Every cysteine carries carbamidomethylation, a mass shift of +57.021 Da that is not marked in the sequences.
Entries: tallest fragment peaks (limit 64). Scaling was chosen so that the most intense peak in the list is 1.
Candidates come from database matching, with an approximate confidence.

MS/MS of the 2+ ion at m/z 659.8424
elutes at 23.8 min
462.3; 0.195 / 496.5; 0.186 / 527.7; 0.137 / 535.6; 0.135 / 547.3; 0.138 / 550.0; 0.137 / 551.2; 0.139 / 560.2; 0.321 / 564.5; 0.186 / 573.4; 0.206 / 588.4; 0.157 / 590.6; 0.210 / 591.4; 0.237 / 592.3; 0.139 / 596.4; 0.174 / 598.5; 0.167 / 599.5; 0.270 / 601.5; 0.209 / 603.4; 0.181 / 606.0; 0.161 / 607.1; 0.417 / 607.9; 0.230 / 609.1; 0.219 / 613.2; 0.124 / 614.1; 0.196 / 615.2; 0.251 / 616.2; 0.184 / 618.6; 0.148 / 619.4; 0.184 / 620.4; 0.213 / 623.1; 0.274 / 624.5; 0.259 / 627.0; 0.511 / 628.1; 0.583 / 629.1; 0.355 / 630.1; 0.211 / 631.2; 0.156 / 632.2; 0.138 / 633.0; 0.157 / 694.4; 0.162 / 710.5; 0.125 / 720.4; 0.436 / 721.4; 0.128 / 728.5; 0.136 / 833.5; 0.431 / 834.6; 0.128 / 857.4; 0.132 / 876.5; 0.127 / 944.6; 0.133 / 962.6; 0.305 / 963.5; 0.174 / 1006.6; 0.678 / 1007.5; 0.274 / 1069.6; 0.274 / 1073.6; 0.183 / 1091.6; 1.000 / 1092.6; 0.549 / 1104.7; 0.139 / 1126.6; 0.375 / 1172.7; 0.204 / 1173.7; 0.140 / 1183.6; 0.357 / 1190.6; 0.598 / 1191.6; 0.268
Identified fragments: y4 = 462.3, y5 +E = 591.4, y6 +E = 720.4, y7 +I = 833.5, y8 +E = 962.6, y9 +E = 1091.6, y10 +V = 1190.6, b5 = 599.5, b6 +E = 728.5, b7 +E = 857.4, b8 +S = 944.6, b10 +VE = 1172.7, b6-H2O = 710.5, y6 iso1 = 721.4, y7 iso1 = 834.6, y8 iso1 = 963.5, y9 iso1 = 1092.6, b10 iso1 = 1173.7, y10 iso1 = 1191.6
Matches:
* KVEEIEESVEK: 99%
Modified residues: none; Calculated monoisotopic mass: 1317.6664 Da; Error: +2.9 ppm; Bond coverage: 9 of 10; Precursor neutral mass: 1317.670 Da

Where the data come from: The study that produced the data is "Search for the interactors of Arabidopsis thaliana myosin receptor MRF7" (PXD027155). Organism(s): Arabidopsis thaliana. Digest: trypsin. Acquisition: CID on LTQ Orbitrap Velos. MS2 resolution: low (0.5 m/z tolerance).